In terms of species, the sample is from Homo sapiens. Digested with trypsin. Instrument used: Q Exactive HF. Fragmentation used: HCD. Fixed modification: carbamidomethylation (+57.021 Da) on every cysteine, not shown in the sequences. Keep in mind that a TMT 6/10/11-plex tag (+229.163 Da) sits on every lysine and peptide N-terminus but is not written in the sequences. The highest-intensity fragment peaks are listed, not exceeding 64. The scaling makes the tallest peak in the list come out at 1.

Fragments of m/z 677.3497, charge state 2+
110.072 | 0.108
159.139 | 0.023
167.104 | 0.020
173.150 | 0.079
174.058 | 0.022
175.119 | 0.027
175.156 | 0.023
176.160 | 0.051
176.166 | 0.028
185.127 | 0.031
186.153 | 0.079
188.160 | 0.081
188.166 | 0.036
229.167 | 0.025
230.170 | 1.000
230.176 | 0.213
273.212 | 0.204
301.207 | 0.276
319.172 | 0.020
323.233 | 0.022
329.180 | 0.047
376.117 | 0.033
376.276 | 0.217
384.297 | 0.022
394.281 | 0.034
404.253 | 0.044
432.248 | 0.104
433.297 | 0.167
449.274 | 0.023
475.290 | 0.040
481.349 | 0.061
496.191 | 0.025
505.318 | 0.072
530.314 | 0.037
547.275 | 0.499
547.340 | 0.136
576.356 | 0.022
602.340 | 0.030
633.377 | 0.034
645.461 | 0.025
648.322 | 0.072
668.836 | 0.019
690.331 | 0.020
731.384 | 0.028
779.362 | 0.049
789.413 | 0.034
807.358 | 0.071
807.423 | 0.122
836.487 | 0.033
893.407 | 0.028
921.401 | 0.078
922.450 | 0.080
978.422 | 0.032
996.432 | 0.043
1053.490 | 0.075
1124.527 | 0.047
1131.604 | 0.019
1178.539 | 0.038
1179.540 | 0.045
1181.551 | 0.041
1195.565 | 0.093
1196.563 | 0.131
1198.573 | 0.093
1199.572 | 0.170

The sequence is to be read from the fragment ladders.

Since the precursor at m/z 677.3497 has charge 2+, its neutral mass is 1352.685 Da.

y series from the C-terminal end, starting value H2O + H+ (19.018):
y1 376.276: +357.258 = K(+229.16)
y2 433.297: +57.021 = G
y3 547.340: +114.043 = N
y5 807.423: +260.083 = a gap consistent with E + M
y6 922.450: +115.027 = D
y7 1053.490: +131.040 = M
The last y ion falls 300.20 short of MH+, which corresponds to A with the terminal +229.16

b ions in order from the N-terminus, measured from a proton (1.007):
b1 301.207: +300.200 = A with the terminal +229.16
b2 432.248: +131.041 = M
b3 547.275: +115.027 = D
b5 807.358: +260.083 = a gap consistent with E + M
b6 921.401: +114.043 = N
b7 978.422: +57.021 = G
What remains between the final b ion and the whole peptide (MH+, less water)? 357.26 = K(+229.16)

That gives AMD[260.083]NGK; these steps do not settle the rest.

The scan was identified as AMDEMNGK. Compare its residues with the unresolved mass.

EM weighs 260.083, for the gap of 260.083.
Its calculated mass is 1352.683 Da, and the precursor gives 1352.685.

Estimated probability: 0.99
Labelled peaks: 230.17 [whole tag] | 273.21 [a1] | 301.21 [b1] | 376.12 [internal MDE] | 376.28 [y1] | 404.25 [a2] | 432.25 [b2] | 433.30 [y2] | 530.31 [y3-NH3] | 547.28 [b3] | 547.34 [y3] | 668.84 [p-NH3 2+] | 779.36 [a5] | 789.41 [y5-H2O] | 807.36 [b5] | 807.42 [y5] | 893.41 [a6] | 921.40 [b6] | 922.45 [y6] | 978.42 [b7] | 1053.49 [y7]